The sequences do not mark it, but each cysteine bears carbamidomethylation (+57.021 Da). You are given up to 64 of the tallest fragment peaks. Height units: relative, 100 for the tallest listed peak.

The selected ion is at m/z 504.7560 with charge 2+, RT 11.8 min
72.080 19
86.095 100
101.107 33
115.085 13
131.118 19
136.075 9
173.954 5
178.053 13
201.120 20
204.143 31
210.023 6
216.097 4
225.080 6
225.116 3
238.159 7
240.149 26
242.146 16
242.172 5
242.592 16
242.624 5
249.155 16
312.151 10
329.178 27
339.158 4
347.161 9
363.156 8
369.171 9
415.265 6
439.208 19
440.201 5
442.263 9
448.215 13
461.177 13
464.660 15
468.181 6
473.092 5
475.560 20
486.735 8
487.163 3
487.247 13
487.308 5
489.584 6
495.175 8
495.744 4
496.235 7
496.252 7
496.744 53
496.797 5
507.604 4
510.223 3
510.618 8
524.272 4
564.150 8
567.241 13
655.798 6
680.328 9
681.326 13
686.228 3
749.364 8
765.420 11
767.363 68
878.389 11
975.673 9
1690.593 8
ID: LQSLGYN(+0.98)GR (confidence 75%) / something else (confidence 25%)
Neutral mass: 1007.497 Da
Fragment matches: y3 347.161 | y4 510.223 | y5 567.241 | y6 680.328 | y7 767.363 | y8++ 448.215 | b2 242.146 | b3 329.178 | b4 442.263 | y7-H2O 749.364 | y8-NH3 878.389 | y8-H2O++ 439.208 | b3-NH3 312.151 | prec-H2O++ 495.744 | prec-NH3++ 496.252 | Imm-L/I 86.095 | Imm-Y 136.075

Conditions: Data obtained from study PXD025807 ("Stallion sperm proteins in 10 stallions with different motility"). The material is from Equus caballus. Sample details: material: spermatozoa; method: reversed-phase UHPLC, positive ESI, Q-TOF, auto MS/MS, label-free. Proteins were digested with trypsin. MS/MS fragmentation: CID.